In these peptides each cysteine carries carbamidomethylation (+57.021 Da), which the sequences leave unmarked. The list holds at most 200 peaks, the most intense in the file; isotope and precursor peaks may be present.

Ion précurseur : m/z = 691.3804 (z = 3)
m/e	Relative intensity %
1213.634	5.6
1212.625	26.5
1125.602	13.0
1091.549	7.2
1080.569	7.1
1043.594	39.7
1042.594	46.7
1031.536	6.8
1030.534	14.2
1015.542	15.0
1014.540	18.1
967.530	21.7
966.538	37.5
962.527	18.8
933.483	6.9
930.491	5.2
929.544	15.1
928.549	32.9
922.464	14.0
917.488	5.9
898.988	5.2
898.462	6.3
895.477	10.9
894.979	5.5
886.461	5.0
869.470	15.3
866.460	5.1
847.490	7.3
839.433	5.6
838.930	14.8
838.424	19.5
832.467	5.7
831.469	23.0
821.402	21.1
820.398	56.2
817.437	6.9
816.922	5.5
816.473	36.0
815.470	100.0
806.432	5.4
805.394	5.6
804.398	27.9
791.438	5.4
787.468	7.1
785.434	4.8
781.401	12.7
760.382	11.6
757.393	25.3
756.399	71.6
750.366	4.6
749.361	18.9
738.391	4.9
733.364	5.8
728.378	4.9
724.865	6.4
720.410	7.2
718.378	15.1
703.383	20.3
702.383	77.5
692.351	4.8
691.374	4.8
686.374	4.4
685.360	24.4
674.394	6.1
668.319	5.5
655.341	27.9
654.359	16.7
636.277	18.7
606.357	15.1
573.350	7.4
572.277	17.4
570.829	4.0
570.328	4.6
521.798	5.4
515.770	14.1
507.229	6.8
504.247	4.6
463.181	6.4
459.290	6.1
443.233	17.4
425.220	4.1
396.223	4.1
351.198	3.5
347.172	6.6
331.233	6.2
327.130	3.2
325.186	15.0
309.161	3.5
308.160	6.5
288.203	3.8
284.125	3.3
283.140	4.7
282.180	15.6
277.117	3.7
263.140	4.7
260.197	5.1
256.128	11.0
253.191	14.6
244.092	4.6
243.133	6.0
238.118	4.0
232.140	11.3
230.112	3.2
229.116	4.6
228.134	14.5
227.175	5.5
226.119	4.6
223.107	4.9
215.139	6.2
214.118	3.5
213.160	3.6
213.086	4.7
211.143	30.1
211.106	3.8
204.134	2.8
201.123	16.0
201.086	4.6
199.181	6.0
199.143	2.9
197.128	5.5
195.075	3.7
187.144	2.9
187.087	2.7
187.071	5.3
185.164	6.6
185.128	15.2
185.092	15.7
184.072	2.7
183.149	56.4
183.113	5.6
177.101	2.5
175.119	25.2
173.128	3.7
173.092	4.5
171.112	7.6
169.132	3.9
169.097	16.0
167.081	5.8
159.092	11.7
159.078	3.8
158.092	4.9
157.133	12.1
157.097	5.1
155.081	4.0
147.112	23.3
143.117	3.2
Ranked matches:
- IK(+28.03)MTAELINPIAIEQGM(+15.99)R: good
PTMs: dimethylation on K2 and oxidation on M17
Molecular formula: C90H158N24O27S2
Monoisotopic mass: 2071.1170 Da
Precursor error: +1.2 ppm
Bonds covered: 10 of 17
Measured neutral mass: 2071.119 Da
Peaks accounted for: y1-NH3 158.092 | y1 175.119 | b2-NH3 253.191 | PIA internal 282.180 | INP internal 325.186 | NPIA internal 396.223 | y4-CH4SO 443.233 | y4 507.229 | y9^2 515.770 | b9^2 521.798 | b10^2 570.328 | b10^2 M+1 570.829 | y5-CH4SO 572.277 | y5 636.277 | a6 674.394 | b6-NH3 685.360 | b6 702.383 | b6 M+1 703.383 | y6 749.361 | y6 M+1 750.366 | y7-CH4SO 756.399 | b7 815.470 | b7 M+1 816.473 | y7 820.398 | y7 M+1 821.402 | b8 928.549 | b8 M+1 929.544 | y8 933.483 | y9-CH4SO 966.538 | y9 1030.534 | y9 M+1 1031.536 | b9 1042.594 | b9 M+1 1043.594

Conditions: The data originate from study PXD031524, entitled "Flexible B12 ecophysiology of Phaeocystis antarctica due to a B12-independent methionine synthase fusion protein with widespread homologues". This sample is of Phaeocystis antarctica origin. Digested with trypsin. Instrument | Q Exactive.